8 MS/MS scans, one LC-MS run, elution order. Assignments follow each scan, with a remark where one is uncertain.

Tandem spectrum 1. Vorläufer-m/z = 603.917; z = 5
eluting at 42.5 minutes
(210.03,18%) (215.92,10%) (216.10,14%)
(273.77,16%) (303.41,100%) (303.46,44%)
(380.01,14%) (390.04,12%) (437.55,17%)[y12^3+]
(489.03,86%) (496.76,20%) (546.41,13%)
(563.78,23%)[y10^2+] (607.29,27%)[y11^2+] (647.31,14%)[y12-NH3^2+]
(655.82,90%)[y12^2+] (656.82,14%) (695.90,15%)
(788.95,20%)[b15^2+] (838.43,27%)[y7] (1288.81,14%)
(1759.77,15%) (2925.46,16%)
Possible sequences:
1. SVSQKPVEKPKPAAEQPSSNSETTGFKR as its M+1 isotope (confidence 60%)
2. other (confidence 40%)
Measured neutral mass: 3014.549 Da (M+1 peak)

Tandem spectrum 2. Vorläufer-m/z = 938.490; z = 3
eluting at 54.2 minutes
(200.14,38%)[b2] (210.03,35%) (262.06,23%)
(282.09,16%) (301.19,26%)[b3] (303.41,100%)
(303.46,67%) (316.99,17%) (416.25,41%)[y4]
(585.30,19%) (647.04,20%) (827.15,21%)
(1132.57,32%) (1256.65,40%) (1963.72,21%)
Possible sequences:
1. AKTPVVVAEPTKANDVEIDSAEMPATK as its M+2 isotope (confidence 55%)
2. other (confidence 45%)
Measured neutral mass: 2812.448 Da (M+2 peak)

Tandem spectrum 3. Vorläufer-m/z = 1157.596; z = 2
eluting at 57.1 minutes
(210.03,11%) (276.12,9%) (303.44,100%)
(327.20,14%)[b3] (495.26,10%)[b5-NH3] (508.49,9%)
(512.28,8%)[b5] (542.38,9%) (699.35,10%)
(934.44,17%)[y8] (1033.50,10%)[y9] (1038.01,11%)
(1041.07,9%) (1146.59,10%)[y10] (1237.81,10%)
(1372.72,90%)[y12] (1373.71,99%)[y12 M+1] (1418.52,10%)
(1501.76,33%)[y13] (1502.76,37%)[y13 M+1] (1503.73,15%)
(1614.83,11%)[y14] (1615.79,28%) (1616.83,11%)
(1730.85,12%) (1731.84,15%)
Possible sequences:
1. VLNANADIEPELVC(+57.02)VNSNGKR as its M+2 isotope (confidence 90%)
Matched intensity: 56%
Measured neutral mass: 2313.177 Da (M+2 peak)

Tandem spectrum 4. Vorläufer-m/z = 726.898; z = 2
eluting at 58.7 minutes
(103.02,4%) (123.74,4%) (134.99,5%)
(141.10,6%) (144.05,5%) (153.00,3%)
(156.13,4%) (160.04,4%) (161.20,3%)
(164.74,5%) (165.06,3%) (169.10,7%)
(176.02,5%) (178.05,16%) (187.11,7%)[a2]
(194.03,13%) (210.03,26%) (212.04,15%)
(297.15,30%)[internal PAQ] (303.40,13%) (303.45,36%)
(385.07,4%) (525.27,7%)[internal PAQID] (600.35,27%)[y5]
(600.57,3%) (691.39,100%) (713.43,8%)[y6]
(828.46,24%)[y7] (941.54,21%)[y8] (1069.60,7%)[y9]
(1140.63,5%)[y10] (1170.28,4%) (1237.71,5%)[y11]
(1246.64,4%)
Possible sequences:
1. DVPAQIDLPVTQR as its M+1 isotope (confidence 99%)
Matched intensity: 33%
Measured neutral mass: 1451.781 Da (M+1 peak)

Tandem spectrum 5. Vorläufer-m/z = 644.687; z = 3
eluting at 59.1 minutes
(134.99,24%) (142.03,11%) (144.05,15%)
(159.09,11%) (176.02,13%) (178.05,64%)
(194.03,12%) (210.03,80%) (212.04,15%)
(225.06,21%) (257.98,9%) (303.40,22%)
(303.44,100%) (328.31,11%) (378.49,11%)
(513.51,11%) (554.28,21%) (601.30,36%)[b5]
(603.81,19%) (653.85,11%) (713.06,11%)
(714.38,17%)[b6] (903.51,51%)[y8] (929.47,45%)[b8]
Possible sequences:
1. SRIEDITNVGSELIEKK as its M+1 isotope (confidence 90%)
Matched intensity: 23%
Measured neutral mass: 1931.039 Da (M+1 peak)

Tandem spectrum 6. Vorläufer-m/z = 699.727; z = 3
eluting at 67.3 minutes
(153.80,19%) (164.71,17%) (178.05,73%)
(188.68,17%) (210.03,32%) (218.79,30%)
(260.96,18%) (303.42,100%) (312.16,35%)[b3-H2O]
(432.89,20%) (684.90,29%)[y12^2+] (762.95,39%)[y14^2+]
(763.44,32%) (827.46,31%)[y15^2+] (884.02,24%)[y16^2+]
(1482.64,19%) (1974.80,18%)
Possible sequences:
1. DTLLEGVSGILEHSLTKKR as its M+1 isotope (confidence 60%)
2. other (confidence 40%)
Measured neutral mass: 2096.159 Da (M+1 peak)

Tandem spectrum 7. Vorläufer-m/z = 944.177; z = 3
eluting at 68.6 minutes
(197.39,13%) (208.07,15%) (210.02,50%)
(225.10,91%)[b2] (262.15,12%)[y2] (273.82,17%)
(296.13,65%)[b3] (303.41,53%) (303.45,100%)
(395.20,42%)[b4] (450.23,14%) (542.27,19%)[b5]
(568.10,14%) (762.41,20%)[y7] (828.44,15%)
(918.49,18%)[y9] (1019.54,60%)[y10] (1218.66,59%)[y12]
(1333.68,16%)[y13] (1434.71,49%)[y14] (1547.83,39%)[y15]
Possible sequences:
1. SHAVFSVVLTQILTDQATGVSGEKVSR as its M+1 isotope (confidence 90%)
Matched intensity: 63%
Measured neutral mass: 2829.509 Da (M+1 peak)

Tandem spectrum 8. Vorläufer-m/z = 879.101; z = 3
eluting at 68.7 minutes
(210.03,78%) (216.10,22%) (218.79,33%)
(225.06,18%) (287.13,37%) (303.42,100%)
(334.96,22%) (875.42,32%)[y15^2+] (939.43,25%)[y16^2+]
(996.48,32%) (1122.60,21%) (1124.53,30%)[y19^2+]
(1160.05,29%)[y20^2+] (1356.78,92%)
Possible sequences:
1. TTLAEQLQAEIELC(+57.02)AEAEESRSR as its M+1 isotope (confidence 60%)
2. other (confidence 40%)
Measured neutral mass: 2634.281 Da (M+1 peak)

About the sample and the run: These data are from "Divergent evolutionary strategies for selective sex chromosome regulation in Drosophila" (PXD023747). In terms of species, the sample is from Drosophila virilis. Sample conditions: treatment: FLAG-only control pull-down; extract: anti-FLAG affinity purification, on-bead tryptic digest. Peptides were produced with trypsin as the protease. Fragmentation was carried out by HCD, with Q Exactive HF as the instrument.